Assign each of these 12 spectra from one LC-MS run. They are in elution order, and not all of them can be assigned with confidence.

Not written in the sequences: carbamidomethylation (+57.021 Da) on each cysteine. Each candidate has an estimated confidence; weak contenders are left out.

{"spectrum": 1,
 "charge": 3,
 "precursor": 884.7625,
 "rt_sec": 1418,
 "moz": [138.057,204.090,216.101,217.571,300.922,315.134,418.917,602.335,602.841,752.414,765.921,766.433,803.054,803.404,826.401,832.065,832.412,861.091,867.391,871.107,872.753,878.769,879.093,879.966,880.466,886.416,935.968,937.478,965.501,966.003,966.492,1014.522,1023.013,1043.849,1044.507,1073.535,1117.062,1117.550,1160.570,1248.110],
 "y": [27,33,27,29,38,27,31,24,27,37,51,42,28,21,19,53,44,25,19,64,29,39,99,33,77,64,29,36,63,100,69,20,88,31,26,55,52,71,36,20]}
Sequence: ASSSSSTNGNGGN[Deamidated]GGGRPPKEPATNPPR (0.40); else ASSSSSTNGN[Deamidated]GGNGGGRPPKEPATNPPR (0.30); else ASSSSSTN[Deamidated]GNGGNGGGRPPKEPATNPPR (0.15)
Localization is not certain.
From protein: Serine protease (CKN69_02795, A0A2R8A4C0) | Protein positions: 53-80 | Species: Carnobacterium divergens
Ions assigned, assuming the first: 879.093 p-17^3+; 1023.013 y21^2+; 886.416 b20^2+; 1073.535 y22^2+; 832.065 y26^3+; 1117.062 y23^2+; 765.921 y15^2+; 752.414 y7; 1160.570 y24^2+; 937.478 y19^2+; 315.134 b4-18; 602.841 y11^2+ 13C; 602.335 y11^2+

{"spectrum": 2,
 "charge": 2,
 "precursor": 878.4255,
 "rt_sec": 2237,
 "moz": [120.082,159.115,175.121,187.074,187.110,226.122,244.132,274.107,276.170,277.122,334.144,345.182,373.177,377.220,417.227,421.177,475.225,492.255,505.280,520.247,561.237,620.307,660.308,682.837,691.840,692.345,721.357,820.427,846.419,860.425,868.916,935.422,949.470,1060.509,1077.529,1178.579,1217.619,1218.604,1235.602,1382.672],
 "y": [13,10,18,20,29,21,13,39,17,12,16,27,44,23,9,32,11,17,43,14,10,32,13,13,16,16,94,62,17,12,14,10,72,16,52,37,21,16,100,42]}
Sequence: VSGEFGTQEVTDQTTR via the M+1 peak (0.99)
Ions assigned: 1235.602 y11; 721.357 y6; 949.470 y8; 820.427 y7; 1077.529 y9; 373.177 b4; 505.280 y4; 1382.672 y12; 274.107 SGE internal; 1178.579 y10; 620.307 y5; 421.177 SGEF internal; 187.110 b2; 345.182 a4; 377.220 y3; 226.122 b3-18; 187.074 GE internal; 175.121 y1; 492.255 a5; 276.170 y2; 692.345 y12^2+ 13C; 1060.509 y9-17; 691.840 y12^2+; 334.144 GEF internal; 520.247 b5; 868.916 p-18^2+; 660.308 b7-18; 120.082 immonium F; 244.132 b3; 682.837 y12-18^2+; 277.122 EF internal; 935.422 b9; 159.115 a2

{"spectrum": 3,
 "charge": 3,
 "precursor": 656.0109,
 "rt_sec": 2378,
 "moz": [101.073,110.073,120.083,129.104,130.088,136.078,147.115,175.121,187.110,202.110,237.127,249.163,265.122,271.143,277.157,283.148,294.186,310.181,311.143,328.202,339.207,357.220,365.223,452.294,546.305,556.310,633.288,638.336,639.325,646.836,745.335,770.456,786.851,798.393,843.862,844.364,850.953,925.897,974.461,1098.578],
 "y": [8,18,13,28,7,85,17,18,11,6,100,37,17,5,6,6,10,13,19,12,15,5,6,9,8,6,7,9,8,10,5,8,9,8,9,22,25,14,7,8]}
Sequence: TYSGTILMHQTSVHVYK via the M+1 peak (0.90)
From protein: Peptidase M42 (CKN69_08090, A0A2R7ZZD8) | Protein positions: 110-126 | Species: Carnobacterium divergens
Ions assigned: 237.127 a2; 136.078 immonium Y; 129.104 y1-18; 850.953 y15^2+; 110.073 immonium H; 265.122 b2; 147.115 y1; 310.181 y2; 187.110 SV internal; 546.305 y4; 101.073 immonium Q; 1098.578 y9; 130.088 y1-17

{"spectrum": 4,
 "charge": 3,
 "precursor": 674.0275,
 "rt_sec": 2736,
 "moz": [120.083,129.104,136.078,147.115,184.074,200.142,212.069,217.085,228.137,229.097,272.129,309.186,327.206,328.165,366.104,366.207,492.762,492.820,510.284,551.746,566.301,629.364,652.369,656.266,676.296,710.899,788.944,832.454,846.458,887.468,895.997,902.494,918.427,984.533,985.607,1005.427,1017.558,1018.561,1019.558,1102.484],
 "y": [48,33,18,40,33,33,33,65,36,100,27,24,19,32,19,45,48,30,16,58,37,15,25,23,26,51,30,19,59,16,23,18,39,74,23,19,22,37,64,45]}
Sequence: NNVDGVYSADPKLDITAVK via the M+1 peak (0.90)
From protein: Uridylate kinase (pyrH, A0A2R7ZZS6) | Protein positions: 163-181 | Species: Carnobacterium divergens
Ions assigned: 229.097 b2; 846.458 y16^2+; 710.899 y13^2+; 147.115 y1; 212.069 b2-17; 129.104 y1-18; 328.165 b3; 492.820 y9^2+; 788.944 y15^2+; 272.129 VDG internal; 895.997 y17^2+; 136.078 immonium Y; 629.364 y12^2+

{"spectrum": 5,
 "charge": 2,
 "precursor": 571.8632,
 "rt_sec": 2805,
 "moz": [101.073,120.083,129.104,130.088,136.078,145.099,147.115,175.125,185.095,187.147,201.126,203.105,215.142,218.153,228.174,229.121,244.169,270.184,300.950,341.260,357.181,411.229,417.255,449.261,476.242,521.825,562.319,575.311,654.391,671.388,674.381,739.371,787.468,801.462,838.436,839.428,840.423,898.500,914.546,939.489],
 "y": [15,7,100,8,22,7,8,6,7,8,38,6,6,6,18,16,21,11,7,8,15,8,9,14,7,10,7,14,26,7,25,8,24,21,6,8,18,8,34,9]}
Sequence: VKLFPELAPK via the M+1 peak (0.99)
Ions assigned: 129.104 y1-18; 914.546 y8; 654.391 y6; 244.169 y2; 801.462 y7; 228.174 b2; 449.261 y8-17^2+; 521.825 y9^2+; 341.260 b3; 147.115 y1; 411.229 PELA internal; 130.088 y1-17; 120.083 immonium F

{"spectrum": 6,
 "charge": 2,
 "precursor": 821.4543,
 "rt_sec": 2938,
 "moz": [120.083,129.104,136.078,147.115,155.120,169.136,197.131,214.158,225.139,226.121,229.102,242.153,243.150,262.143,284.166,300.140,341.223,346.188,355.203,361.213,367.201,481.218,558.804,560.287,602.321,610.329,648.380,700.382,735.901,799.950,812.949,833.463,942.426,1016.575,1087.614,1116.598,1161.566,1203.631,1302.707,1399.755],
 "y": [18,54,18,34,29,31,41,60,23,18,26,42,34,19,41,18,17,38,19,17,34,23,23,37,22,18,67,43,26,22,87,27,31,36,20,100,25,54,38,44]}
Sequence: [Carbamyl]-KAPVSPWGQPALGYK (0.55); else K[Carbamyl]APVSPWGQPALGYK (0.15)
Localization is not certain.
Ions assigned, assuming the first: 1116.598 y10; 648.380 y6; 1203.631 y11; 129.104 y1-18; 1399.755 y13; 700.382 y13^2+; 242.153 ALG internal; 284.166 PVS internal; 197.131 PV internal; 1302.707 y12; 367.201 y3; 243.150 b2; 147.115 y1; 169.136 PV-28 internal; 833.463 y8; 735.901 y14^2+; 558.804 y10^2+; 225.139 b2-18; 602.321 y11^2+; 355.203 APVS internal; 226.121 b2-17; 136.078 immonium Y

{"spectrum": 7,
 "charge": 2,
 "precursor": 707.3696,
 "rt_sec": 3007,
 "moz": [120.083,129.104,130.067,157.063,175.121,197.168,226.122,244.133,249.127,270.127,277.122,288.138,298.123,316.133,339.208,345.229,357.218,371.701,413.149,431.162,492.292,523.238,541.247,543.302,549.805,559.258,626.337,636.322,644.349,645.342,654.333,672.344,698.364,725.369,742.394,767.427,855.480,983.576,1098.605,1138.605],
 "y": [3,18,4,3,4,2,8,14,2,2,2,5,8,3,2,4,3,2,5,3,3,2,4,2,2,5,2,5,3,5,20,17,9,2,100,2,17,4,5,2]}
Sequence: EWDKLPGGGEGIR (0.99)
Ions assigned: 742.394 y8; 654.333 b5-18; 855.480 y9; 672.344 b5; 244.133 DK internal; 698.364 p-18^2+; 298.123 b2-18; 288.138 a2; 413.149 b3-18; 559.258 b4; 645.342 y7; 1098.605 y11; 541.247 b4-18; 983.576 y10; 175.121 y1; 345.229 y3; 316.133 b2; 431.162 b3; 357.218 DKL internal; 644.349 a5; 492.292 y10^2+; 371.701 y8^2+; 549.805 y11^2+; 725.369 y8-17; 543.302 WDKL internal

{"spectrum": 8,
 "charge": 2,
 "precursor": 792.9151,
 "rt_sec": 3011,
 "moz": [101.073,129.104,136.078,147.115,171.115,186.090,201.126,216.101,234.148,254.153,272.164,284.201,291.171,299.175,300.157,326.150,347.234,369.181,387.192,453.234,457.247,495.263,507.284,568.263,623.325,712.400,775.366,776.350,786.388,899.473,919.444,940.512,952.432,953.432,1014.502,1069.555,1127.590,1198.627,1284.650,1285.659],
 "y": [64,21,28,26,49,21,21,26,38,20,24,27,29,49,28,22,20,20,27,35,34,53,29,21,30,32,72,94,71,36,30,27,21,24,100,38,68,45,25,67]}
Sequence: IGQSAIDIYQGFGSK via the M+1 peak (0.95); else IGQ[Deamidated]SAIDIYQGFGSK (0.05)
Either deamidation, or the instrument picked a heavier isotope.
Ions assigned, assuming the first: 1014.502 y9; 786.388 y7; 1127.590 y10; 1285.659 y12; 101.073 immonium Q; 495.263 y5; 171.115 b2; 299.175 b3; 1198.627 y11; 234.148 y2; 899.473 y8; 457.247 b5; 623.325 y6; 291.171 y3; 136.078 immonium Y; 300.157 AID internal; 387.192 SAID internal; 147.115 y1; 216.101 QS internal; 272.164 SAI internal; 186.090 GQ internal; 129.104 y1-18; 369.181 b4-17; 254.153 SAI-18 internal

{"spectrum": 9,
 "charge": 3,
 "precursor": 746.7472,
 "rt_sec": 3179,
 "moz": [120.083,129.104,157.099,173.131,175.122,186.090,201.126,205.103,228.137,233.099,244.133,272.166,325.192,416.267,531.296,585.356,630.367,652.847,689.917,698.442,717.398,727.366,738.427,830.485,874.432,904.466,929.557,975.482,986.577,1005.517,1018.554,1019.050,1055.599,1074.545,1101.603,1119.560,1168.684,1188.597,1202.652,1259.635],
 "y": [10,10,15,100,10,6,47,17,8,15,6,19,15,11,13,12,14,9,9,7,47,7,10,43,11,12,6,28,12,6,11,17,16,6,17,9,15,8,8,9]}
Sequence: SIAFDKTGTLTN[Deamidated]GVLSVDQIR via the M+2 peak (0.90)
From protein: Cd(2+)-exporting ATPase (cadA, A0A7Z8CZW0) | Protein positions: 300-320 | Species: Carnobacterium divergens
Ions assigned: 173.131 a2; 201.126 b2; 717.398 y6; 830.485 y7; 272.166 b3; 1101.603 y10; 1019.050 y19^2+ 13C; 157.099 GV internal; 630.367 y5; 531.296 y4; 986.577 y9; 416.267 y3; 1018.554 y19^2+; 120.083 immonium F; 129.104 GV-28 internal; 175.122 y1; 1202.652 y11; 244.133 DK internal; 929.557 y8

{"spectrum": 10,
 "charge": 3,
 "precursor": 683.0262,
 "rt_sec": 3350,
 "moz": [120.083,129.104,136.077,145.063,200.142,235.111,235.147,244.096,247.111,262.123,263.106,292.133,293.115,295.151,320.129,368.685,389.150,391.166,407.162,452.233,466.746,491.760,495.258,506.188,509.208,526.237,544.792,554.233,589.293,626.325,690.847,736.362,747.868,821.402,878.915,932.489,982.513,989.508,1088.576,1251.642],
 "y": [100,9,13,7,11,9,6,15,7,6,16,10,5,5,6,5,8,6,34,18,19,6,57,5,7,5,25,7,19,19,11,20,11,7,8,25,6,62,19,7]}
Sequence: NLGFKIEDFPNAYNLYK via the M+1 peak (0.30)
Ions assigned: 120.083 immonium F; 136.077 immonium Y; 200.142 a2; 982.513 y8; 491.760 y8^2+

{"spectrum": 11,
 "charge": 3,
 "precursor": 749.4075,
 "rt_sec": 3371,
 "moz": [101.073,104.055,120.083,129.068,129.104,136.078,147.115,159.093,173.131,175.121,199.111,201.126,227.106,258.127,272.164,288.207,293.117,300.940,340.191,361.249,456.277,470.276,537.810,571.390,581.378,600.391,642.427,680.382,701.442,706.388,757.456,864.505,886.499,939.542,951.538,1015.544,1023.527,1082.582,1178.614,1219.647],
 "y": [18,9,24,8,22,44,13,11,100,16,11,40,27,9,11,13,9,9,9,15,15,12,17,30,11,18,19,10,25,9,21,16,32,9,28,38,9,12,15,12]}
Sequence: GAPEIKLPNFYEEDAPITIK via the M+1 peak (0.90)
From protein: Rqc2 homolog RqcH (rqcH, A0A2R8A0A1) | Protein positions: 342-361 | Species: Carnobacterium divergens
Ions assigned: 136.078 immonium Y; 1015.544 y9; 886.499 y8; 571.390 y5; 120.083 immonium F; 129.104 y1-18; 757.456 y7; 642.427 y6; 101.073 a2; 1178.614 y10; 361.249 y3; 147.115 y1; 581.378 PEIKL internal; 340.191 PEI internal; 706.388 y18^3+; 129.068 b2

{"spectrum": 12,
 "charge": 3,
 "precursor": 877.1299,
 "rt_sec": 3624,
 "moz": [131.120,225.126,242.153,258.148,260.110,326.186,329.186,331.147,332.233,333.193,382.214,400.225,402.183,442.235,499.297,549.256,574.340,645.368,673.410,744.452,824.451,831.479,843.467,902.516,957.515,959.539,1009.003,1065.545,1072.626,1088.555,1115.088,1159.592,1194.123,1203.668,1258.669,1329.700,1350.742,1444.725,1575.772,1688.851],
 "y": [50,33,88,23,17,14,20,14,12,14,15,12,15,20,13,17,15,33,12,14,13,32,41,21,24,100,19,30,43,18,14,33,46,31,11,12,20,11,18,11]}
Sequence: IQSAVLNDVIMDAVAMNPTPTDKGK via the M+1 peak (0.99)
Ions assigned: 242.153 b2; 1194.123 y23^2+; 843.467 y8; 225.126 b2-17; 645.368 y6; 1159.592 y11; 1065.545 y20^2+; 957.515 y9; 258.148 SAV internal; 329.186 b3; 442.235 VLND internal; 1009.003 y19^2+; 1088.555 y10; 1575.772 y15; 382.214 b4-18; 1115.088 y21^2+; 499.297 b5; 1329.700 y13; 332.233 y3; 400.225 b4; 1444.725 y14; 1258.669 y12; 1688.851 y16

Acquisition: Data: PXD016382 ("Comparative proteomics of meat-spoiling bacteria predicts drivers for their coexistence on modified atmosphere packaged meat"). Sample details: material: bacterial cells; medium: meat simulation medium; time: exponential growth phase. Peptides were generated by digestion with trypsin. Fragmentation was carried out by HCD, with Q Exactive HF-X as the instrument.